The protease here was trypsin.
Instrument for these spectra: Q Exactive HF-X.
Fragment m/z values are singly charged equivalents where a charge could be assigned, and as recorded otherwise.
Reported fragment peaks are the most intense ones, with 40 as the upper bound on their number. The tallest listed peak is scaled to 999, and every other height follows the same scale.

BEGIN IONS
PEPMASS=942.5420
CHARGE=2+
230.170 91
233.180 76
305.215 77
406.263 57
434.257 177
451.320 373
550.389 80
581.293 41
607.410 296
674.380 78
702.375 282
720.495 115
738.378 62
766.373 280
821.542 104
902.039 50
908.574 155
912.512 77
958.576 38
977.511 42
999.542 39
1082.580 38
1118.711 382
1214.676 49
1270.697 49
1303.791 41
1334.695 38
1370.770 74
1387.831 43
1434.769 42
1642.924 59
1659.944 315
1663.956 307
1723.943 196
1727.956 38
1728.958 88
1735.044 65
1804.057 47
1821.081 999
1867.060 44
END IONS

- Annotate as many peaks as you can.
  451.320 = y1+, 550.389 = y2+, 607.410 = y3+, 720.495 = y4+, 821.542 = y5+, 908.574 = y6+, 1118.711 = y8+, 1303.791 = y10+, 434.257 = b1+, 581.293 = b2+, 766.373 = b4+, 1334.695 = b10+, 702.375 = b4-CH4SO+, 912.512 = b6-CH4SO+, 999.542 = b7-CH4SO+, 1270.697 = b10-CH4SO+, 406.263 = a1+, 738.378 = a4+, 305.215 = whole tag

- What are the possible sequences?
  [TMTpro]-EM[Oxidation]GQPLSTLGVK[TMTpro] [99%]

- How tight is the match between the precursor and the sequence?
  The computed m/z is 942.5414; the error is therefore +0.6 ppm.

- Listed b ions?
  b1, b2, b4 and b10.